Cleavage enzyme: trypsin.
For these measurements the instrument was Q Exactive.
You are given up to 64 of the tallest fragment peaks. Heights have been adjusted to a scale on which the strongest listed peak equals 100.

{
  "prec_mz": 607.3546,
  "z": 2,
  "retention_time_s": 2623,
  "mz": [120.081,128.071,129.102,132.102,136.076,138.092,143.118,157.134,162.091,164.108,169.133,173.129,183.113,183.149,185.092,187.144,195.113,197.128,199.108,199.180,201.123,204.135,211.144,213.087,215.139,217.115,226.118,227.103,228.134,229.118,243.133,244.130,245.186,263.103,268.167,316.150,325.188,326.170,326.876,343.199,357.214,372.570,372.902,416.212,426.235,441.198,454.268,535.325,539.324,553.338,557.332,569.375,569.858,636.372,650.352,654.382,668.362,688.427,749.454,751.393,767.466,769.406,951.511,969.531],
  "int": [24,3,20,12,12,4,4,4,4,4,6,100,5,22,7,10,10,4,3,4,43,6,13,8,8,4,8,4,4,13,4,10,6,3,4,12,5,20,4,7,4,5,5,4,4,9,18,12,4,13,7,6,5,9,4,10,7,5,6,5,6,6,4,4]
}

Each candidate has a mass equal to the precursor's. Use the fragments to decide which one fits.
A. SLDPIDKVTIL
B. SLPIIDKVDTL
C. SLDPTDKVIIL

A fits best.

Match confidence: 0.98
Explained peaks: 173.129 = a2, 201.123 = b2, 326.170 = internal-LDP, 454.268 = internal-PIDK, 553.338 = internal-PIDKV, 132.102 = y1, 316.150 = b3, 654.382 = internal-PIDKVT, 441.198 = internal-DPID, 343.199 = internal-DKV, 245.186 = y2, 769.406 = b7, 751.393 = b7-H2O, 688.427 = y6, 183.113 = b2-H2O, 951.511 = b9-H2O, 426.235 = b8-NH3(2+), 357.214 = internal-IDK, 969.531 = b9